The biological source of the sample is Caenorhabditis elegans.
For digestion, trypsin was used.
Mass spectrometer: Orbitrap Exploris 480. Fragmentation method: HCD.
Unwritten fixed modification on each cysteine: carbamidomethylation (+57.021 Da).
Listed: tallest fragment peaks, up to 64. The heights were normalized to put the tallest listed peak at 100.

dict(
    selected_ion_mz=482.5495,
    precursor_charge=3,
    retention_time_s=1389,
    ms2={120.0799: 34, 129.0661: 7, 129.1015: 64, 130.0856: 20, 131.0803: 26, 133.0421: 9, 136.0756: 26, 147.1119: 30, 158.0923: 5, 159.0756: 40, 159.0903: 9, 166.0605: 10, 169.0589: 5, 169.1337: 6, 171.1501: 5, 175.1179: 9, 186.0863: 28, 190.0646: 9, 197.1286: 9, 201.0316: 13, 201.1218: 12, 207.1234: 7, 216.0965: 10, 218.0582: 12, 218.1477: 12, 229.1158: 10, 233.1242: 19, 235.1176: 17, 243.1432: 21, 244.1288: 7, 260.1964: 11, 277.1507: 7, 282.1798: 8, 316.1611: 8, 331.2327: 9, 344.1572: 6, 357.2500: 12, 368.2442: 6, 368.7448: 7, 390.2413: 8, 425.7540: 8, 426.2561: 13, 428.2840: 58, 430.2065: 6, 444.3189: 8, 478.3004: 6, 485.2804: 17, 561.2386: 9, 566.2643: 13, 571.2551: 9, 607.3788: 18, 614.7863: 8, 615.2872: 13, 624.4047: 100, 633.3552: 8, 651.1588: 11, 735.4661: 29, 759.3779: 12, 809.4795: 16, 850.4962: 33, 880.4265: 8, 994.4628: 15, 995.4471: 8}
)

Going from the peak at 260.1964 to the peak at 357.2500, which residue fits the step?
The distance between the peaks is 97.0536, which fits the residue mass of proline (P), 97.0528.

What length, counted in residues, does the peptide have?
Its length is 12 residues.

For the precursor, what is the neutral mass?
Neutral mass: 1444.627 Da; formula: (m/z − 1.00728) × 3.

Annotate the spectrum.
129.1015: y1-H2O, 120.0799: immonium F, 147.1119: y1, 130.0856: y1-NH3, 994.4628: y8, 566.2643: y9^2+, 357.2500: y3, 218.0582: b2, 260.1964: y2, 133.0421: immonium C(cam), 190.0646: a2, 614.7863: y10^2+, 880.4265: y7

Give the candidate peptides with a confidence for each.
GCPHNSEFCPLK (99%)

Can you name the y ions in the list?
y1, y2, y3, y7, y8, y9 and y10.